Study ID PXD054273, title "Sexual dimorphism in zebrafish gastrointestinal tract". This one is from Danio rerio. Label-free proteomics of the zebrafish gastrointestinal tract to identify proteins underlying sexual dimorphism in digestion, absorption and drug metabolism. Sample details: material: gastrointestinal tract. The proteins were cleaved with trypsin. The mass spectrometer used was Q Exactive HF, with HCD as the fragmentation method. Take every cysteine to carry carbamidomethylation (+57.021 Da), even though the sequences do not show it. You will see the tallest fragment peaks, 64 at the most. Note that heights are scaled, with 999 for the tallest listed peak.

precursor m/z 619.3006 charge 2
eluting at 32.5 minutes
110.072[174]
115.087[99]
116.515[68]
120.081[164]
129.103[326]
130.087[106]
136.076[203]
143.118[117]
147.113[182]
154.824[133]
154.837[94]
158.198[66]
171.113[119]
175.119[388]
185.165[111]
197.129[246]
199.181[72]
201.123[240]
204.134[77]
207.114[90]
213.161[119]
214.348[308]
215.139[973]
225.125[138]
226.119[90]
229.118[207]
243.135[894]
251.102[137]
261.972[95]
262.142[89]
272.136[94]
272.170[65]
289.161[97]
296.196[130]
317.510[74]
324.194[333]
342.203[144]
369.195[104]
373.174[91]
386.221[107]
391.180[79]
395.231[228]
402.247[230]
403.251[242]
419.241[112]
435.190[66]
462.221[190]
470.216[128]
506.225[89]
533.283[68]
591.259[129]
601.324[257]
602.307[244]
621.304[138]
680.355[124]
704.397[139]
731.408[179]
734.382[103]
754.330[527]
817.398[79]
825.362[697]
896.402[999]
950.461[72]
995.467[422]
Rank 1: ELVAAYEAES(fo)K
Assignment confidence: fairly confident, 90%
Explained intensity: 56% | Bond coverage: 9 of 10 | Protein: Chitinase, acidic.3 isoform X1 (chia.3, A0AC58GPZ0) | Position in protein: 161-171 | Residues the ladder does not order: E1-L2
Annotation:
110.072[174] = ?
115.087[99] = ?
116.515[68] = ?
120.081[164] = ?
129.103[326] = y1-H2O
130.087[106] = y1-NH3
136.076[203] = Imm-Y
143.118[117] = int(VA-CO)
147.113[182] = y1
154.824[133] = ?
154.837[94] = ?
158.198[66] = ?
171.113[119] = int(VA)
175.119[388] = ?
185.165[111] = int(LV-CO)
197.129[246] = ?
199.181[72] = ?
201.123[240] = ?
204.134[77] = ?
207.114[90] = ?
213.161[119] = int(LV)
214.348[308] = ?
215.139[973] = a2
225.125[138] = b2-H2O
226.119[90] = ?
229.118[207] = ?
243.135[894] = b2
251.102[137] = ?
261.972[95] = ?
262.142[89] = y2
272.136[94] = ?
272.170[65] = ?
289.161[97] = ?
296.196[130] = ?
317.510[74] = ?
324.194[333] = b3-H2O
342.203[144] = b3
369.195[104] = ?
373.174[91] = y3-H2O
386.221[107] = ?
391.180[79] = y3
395.231[228] = b4-H2O
402.247[230] = ?
403.251[242] = ?
419.241[112] = ?
435.190[66] = int(AAYE)
462.221[190] = y4
470.216[128] = ?
506.225[89] = ?
533.283[68] = ?
591.259[129] = y5
601.324[257] = ?
602.307[244] = ?
621.304[138] = ?
680.355[124] = ?
704.397[139] = ?
731.408[179] = ?
734.382[103] = ?
754.330[527] = y6
817.398[79] = ?
825.362[697] = y7
896.402[999] = y8
950.461[72] = ?
995.467[422] = y9